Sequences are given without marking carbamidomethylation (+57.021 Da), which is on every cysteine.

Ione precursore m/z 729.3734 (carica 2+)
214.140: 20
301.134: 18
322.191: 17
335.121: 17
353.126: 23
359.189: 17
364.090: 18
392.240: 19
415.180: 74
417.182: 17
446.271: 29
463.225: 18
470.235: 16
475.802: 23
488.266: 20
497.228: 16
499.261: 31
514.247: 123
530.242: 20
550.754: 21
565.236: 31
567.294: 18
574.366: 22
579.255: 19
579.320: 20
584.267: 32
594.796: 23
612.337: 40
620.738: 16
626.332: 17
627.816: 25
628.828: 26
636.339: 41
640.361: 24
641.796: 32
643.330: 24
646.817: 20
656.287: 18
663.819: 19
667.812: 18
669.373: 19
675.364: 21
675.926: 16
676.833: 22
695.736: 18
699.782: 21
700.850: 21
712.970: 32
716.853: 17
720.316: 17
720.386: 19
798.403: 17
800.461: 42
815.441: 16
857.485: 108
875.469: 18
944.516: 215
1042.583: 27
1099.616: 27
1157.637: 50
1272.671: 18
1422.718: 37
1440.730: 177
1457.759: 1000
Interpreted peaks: y4 446.27; y5 574.37; y7 800.46; y8 857.49; y9 944.52; y11 1157.64; y11(2+) 579.32; y12(2+) 636.34; b2 301.13; b3 415.18; b4 514.25; b4-NH3 497.23; parent-H2O(2+) 720.39; parent 1457.76
Sequences that fit:
1. WNNVSGPEKIDAK (firm)
Mods: none
Formula: C64H100N18O21
Monoisotopic mass: 1456.7310 Da
Explained intensity: 59%
Neutral mass: 1456.732 Da

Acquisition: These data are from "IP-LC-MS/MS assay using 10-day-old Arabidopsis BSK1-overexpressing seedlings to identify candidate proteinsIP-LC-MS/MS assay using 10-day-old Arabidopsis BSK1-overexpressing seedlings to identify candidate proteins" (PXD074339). Sample source (organism): Arabidopsis thaliana. The sample: material: seedlings; time: 10 days; extract: anti-GFP immunoprecipitation. Protease for the digest: trypsin. Instrument: timsTOF Pro (fragmentation by CID).